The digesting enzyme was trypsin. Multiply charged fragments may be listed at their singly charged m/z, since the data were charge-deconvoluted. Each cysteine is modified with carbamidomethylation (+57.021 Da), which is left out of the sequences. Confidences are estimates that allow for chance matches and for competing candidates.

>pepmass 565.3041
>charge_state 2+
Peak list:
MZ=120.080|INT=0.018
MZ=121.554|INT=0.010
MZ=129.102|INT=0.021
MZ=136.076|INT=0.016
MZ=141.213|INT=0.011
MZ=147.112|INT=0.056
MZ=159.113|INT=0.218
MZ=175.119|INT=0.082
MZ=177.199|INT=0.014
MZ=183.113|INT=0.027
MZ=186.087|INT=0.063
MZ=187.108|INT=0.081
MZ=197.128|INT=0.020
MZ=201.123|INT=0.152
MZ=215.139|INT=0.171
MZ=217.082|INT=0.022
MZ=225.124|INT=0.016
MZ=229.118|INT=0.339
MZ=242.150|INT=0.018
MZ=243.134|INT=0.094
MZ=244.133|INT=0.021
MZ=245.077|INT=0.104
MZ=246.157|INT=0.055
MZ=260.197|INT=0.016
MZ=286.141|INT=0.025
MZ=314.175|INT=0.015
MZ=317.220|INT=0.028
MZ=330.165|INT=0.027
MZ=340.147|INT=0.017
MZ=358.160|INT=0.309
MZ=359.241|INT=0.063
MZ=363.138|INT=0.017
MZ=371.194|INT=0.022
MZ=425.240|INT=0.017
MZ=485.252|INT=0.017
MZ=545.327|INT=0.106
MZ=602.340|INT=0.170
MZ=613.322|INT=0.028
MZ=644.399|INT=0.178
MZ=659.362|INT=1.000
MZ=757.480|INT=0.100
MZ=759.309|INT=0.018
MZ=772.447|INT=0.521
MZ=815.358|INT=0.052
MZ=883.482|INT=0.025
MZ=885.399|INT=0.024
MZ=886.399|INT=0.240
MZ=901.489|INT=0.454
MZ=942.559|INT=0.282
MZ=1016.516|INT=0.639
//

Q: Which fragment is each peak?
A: {"y1+": 175.119, "y2+": 246.157, "y3+": 359.241, "y5+": 602.340, "y6+": 659.362, "y7+": 772.447, "y8+": 901.489, "y9+": 1016.516, "b2+": 229.118, "b3+": 358.160, "y8-H2O+": 883.482, "b3-H2O+": 340.147, "a2+": 201.123, "a3+": 330.165, "internal EL-CO": 215.139, "internal N(deam)E-CO": 217.082, "internal EL-H2O": 225.124, "internal EL": 243.134, "internal N(deam)E": 245.077}

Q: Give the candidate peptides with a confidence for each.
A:
* IN(deam)ELGGWLAR, probability 0.99

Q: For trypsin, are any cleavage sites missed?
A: No site was missed.